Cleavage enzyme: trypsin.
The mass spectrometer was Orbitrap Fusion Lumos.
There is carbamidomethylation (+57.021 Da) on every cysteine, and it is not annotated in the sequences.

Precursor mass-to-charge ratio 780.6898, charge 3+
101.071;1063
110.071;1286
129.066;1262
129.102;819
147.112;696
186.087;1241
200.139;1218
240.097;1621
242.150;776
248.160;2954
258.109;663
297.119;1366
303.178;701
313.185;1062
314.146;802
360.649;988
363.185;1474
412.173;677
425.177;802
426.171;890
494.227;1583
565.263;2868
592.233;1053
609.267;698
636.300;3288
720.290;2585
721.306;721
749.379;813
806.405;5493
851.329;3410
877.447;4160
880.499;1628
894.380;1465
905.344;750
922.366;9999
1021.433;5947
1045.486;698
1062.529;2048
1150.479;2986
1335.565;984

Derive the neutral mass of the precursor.
The value is 2339.048 Da, the product of (m/z − 1.00728) and 3.

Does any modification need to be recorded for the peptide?
No, nothing to report.

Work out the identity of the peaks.
147.112 -> y1 +K | 248.160 -> y2 +T | 363.185 -> y3 +D | 494.227 -> y4 +M | 565.263 -> y5 +A | 636.300 -> y6 +A | 749.379 -> y7 +L | 806.405 -> y8 +G | 877.447 -> y9 +A | 1062.529 -> y11 +GQ | 592.233 -> b4 | 720.290 -> b5 +Q | 360.649 -> b5^2 | 851.329 -> b6 +M | 426.171 -> b6^2 | 922.366 -> b7 +A | 1021.433 -> b8 +V | 1150.479 -> b9 +E | 1335.565 -> b11 +QG | 129.102 -> y1-H2O | 1045.486 -> y11-NH3 | 905.344 -> b7-NH3 | 129.066 -> int AG | 186.087 -> int QG | 240.097 -> int EQ-H2O | 242.150 -> int AGL | 258.109 -> int EQ | 313.185 -> int AGLA | 314.146 -> int QGQ | 101.071 -> immonium Q | 110.071 -> immonium H

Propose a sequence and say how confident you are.
CFFHQMAVEQGQAGLAAMDTK [0.99]

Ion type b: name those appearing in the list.
b4, b5, b6, b7, b8, b9 and b11.

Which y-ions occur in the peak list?
y1, y2, y3, y4, y5, y6, y7, y8, y9 and y11.